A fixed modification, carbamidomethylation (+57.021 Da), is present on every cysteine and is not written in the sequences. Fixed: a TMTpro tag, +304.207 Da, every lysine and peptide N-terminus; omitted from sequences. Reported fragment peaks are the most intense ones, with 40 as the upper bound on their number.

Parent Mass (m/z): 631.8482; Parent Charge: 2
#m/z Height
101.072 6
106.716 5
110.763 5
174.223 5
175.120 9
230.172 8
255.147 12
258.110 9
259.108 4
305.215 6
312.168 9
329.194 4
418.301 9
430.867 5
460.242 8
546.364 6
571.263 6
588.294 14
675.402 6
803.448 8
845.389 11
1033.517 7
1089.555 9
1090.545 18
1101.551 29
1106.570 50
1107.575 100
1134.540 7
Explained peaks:
101.072: Imm-Q
175.120: y1
255.147: y2-NH3
305.215: cleaved tag
312.168: y3-NH3
329.194: y3
418.301: b1
460.242: y4
546.364: b2
571.263: y5-NH3
588.294: y5
675.402: b3
803.448: b4
845.389: y7
Shortlist:
1. LQEQMGPR, 99%
PTMs: only the fixed ones
Chemical formula: C47[13C]7H92N14[15N]2O16S
Calculated mass: 1261.6773 Da
Mass error: +3.6 ppm
Intensity explained: 30%
Order taken from the database: G6-P7

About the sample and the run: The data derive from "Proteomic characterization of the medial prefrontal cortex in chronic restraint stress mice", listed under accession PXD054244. The biological material was derived from Mus musculus. The digesting enzyme was trypsin. Acquisition instrument: Orbitrap Fusion Lumos.